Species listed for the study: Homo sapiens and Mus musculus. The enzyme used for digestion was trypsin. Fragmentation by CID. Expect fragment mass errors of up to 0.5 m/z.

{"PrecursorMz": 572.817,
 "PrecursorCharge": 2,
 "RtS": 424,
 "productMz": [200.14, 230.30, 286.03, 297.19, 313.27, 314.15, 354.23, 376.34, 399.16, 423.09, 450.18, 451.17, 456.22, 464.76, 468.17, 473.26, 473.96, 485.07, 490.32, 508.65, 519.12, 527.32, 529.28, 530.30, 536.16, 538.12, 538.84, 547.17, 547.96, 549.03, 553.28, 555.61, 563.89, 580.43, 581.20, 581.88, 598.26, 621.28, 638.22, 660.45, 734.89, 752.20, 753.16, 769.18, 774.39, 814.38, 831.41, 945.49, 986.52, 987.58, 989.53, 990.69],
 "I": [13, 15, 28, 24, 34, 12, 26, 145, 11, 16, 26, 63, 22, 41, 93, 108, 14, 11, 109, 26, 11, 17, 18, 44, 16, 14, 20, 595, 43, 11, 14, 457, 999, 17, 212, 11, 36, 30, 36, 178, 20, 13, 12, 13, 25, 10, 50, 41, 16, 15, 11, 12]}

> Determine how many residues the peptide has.
Its length is 9 residues.

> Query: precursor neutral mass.
The m/z less the proton mass (1.00728), all multiplied by 2, is 1143.619 Da.

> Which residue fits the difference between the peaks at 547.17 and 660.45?
Observed difference: 113.28. Matching residue: leucine or isoleucine (L/I). Residue mass: 113.08.

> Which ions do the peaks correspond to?
y_1 +K(tmt)	376.34
y_2 +N	490.32
y_3 +G	547.17
y_4 +L	660.45
y_5 +N	774.39
y_6 +G	831.41
y_7 +N	945.49
y_8++ +A	508.65
b_6	598.26
y_3-NH3	530.30
b_3-NH3	297.19
b_4-NH3	354.23
b_5-NH3	468.17
b_6-NH3	581.20
b_7-NH3	638.22
a_3	286.03
y_2-NH3 or y_7++	473.26
precursor-H2O++	563.89

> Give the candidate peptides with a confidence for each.
QANGNLGNK(tmt) (prob. 99%)

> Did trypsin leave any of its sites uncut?
No, none.

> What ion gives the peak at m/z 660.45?
m/z 660.45 is identified as y_4, representing the last 4 residues (LGNK), charge 1+.

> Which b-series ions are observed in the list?
b6.

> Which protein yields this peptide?
Ankyrin-1 (ANK1, P16157, Homo sapiens), residues 658 to 666; the same sequence is also encoded elsewhere (other genes: 1).